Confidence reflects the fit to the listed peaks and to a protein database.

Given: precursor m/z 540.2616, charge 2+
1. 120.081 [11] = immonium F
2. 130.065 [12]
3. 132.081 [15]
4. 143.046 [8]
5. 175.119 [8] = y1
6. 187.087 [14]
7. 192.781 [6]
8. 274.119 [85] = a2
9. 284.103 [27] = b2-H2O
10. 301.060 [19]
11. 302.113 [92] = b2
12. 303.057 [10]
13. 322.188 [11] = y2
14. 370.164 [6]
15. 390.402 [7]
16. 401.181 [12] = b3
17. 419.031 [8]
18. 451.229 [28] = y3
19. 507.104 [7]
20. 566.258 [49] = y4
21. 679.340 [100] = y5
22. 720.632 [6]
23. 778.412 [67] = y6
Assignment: DWVLN(deam)EFR
How sure: 99%
Could also be: -
Theoretical neutral mass: 1078.5084 Da; Backbone bonds with an ion: 6 of 7; Protein match: Probable ATP-dependent RNA helicase DDX17 (DDX17, Q92841); Protein positions: 458-465; Precursor neutral mass: 1078.509 Da

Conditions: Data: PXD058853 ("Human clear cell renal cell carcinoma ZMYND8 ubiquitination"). Species of origin: Homo sapiens. Protease for the digest: trypsin. Acquired on LTQ Orbitrap Elite. Peaks come from MaxQuant's processed lists, in which most multiply charged fragments are given as 1+.